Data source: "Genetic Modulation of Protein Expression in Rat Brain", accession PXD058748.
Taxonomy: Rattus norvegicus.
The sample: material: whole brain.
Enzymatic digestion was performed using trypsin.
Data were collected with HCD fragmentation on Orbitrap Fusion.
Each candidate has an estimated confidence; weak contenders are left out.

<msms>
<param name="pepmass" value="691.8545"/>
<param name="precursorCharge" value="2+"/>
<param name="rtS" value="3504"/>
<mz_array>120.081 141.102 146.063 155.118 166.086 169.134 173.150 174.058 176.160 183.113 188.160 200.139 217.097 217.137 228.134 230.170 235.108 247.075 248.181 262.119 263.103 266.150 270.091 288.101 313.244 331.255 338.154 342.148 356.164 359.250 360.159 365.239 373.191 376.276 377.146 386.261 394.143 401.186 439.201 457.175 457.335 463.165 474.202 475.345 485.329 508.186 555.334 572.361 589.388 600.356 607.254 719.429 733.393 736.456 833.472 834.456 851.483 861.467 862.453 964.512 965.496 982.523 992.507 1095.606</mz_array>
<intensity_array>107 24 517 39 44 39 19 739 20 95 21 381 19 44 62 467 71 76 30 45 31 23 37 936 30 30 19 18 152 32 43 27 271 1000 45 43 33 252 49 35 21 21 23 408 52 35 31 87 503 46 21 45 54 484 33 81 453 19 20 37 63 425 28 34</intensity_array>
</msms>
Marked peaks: 120.081 is imm F, 146.063 is a1, 174.058 is b1, 200.139 is NI-CO internal, 228.134 is NI internal, 230.170 is tag ion, 235.108 is DF-CO internal, 247.075 is MD internal, 262.119 is FN internal, 263.103 is DF internal, 270.091 is b2-H2O, 288.101 is b2, 359.250 is y1-NH3, 360.159 is IMD internal, 373.191 is a3, 376.276 is y1, 377.146 is DFN internal, 394.143 is MDF internal, 401.186 is b3, 457.335 is y2-H2O, 474.202 is NIMD internal, 475.345 is y2, 508.186 is MDFN internal, 572.361 is y3-NH3, 589.388 is y3, 719.429 is y4-NH3, 736.456 is y4, 833.472 is y5-H2O, 834.456 is y5-NH3, 851.483 is y5, 964.512 is y6-H2O, 965.496 is y6-NH3, 982.523 is y6, 1095.606 is y7
Leading candidate: (+42.01)-MNIMDFNVK(+229.16)
Certainty: 0.99
Modifications: acetylation on the N-terminus and a TMT 6/10/11-plex tag on K9
Formula: C58[13C]4H100N13[15N]O17S2
Calculated monoisotopic mass: 1381.6937 Da
Precursor error: +0.6 ppm
Bonds covered: 8 of 8
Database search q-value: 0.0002
Protein match: Endophilin-B1 (Sh3glb1, Q6AYE2)
Position in protein: 1-9
Protein's organism: Rattus norvegicus
Order not shown by the fragments: none